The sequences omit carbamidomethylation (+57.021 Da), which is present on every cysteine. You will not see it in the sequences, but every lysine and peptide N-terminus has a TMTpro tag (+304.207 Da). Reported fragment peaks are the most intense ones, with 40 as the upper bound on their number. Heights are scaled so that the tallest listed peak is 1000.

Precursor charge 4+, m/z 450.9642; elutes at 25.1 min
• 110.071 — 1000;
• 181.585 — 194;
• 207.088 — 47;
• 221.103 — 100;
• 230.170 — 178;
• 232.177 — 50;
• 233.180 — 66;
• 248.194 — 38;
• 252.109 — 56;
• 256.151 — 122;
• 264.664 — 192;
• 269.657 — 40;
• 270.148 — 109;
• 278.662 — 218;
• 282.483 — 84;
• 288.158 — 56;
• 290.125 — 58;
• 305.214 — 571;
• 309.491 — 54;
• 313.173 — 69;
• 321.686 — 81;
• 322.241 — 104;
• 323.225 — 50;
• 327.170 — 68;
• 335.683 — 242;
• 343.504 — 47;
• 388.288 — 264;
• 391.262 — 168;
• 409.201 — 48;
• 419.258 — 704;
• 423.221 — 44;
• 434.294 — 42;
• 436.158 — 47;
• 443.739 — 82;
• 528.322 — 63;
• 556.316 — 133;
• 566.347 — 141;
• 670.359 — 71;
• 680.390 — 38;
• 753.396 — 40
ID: NHNM(+15.99)HS(+79.97)NDK [0.99]
Calculated monoisotopic mass: 1799.8271 Da
Backbone bonds with an ion: 6 of 8
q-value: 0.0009
Source protein: Kelch domain-containing protein, putative (PF3D7_1468100, Q8IKF6)
Explained peaks:
| m/z | ion |
|---|---|
| 566.347 | y2 |
| 680.390 | y3 |
| 419.258 | b1 |
| 556.316 | b2 |
| 278.662 | b2^2+ |
| 670.359 | b3 |
| 335.683 | b3^2+ |
| 409.201 | b4^2+ |
| 434.294 | y1-NH3 |
| 443.739 | y5-H3PO4^2+ |
| 269.657 | b2-H2O^2+ |
| 270.148 | b2-NH3^2+ |
| 327.170 | b3-NH3^2+ |
| 753.396 | b4-CH4SO |
| 391.262 | a1 |
| 528.322 | a2 |
| 252.109 | internal HN |
| 110.071 | immonium H |
| 305.214 | whole tag |

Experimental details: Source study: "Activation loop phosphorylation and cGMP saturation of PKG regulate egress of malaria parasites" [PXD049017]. Species of origin: Plasmodium falciparum 3D7. Recorded for this sample: strain: 3D7; material: schizonts; treatment: compound 2 for 2 h then washout for 15 min; extract: phosphopeptides (SMOAC TiO2 and Fe-NTA), high pH reversed-phase fraction; tmt mix: PKG-GFP control, pkg T695A and pkg T695E lines (rapamycin treated), 3 biological x 2 technical replicates; fraction: 4. The proteins underwent trypsin digestion. Fragmentation by HCD; spectra measured on Orbitrap Eclipse.